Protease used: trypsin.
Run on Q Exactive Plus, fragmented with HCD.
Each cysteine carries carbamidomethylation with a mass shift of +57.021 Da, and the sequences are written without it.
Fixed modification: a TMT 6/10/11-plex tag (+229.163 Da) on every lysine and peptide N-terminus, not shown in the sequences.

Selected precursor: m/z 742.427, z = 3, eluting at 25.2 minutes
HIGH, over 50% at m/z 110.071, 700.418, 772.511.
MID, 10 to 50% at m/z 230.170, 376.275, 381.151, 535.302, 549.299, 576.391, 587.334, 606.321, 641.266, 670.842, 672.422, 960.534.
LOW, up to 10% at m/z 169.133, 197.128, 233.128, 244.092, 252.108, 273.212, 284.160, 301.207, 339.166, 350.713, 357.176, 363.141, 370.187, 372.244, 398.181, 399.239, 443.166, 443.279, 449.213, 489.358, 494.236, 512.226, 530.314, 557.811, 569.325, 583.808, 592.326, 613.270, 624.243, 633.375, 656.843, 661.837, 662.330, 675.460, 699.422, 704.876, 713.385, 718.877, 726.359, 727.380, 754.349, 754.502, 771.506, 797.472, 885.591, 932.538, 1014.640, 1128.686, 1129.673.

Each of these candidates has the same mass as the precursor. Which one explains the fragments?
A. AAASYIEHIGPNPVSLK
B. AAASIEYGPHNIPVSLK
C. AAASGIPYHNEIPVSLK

Candidate C, AAASGIPYHNEIPVSLK.

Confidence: firm
Peak annotations:
376.28  y1
489.36  y2
576.39  y3
675.46  y4
772.51  y5
885.59  y6
1014.64  y7
1128.69  y8
633.38  y9^2
301.21  b1
372.24  b2
443.28  b3
530.31  b4
587.33  b5
700.42  b6
797.47  b7
960.53  b8
549.30  b9^2
606.32  b10^2
670.84  b11^2
727.38  b12^2
754.50  y5-H2O
569.33  b5-H2O
661.84  b11-H2O^2
662.33  b11-NH3^2
718.88  b12-NH3^2
273.21  a1
672.42  a6
932.54  a8
169.13  internal PV-CO
197.13  internal PV
244.09  internal NE
252.11  internal HN
284.16  internal PVS
339.17  internal NEI-H2O
357.18  internal NEI
363.14  internal HNE-H2O
381.15  internal HNE
398.18  internal PYH
494.24  internal HNEI
512.23  internal PYHN
641.27  internal PYHNE
754.35  internal PYHNEI
110.07  imm. H
230.17  cleaved tag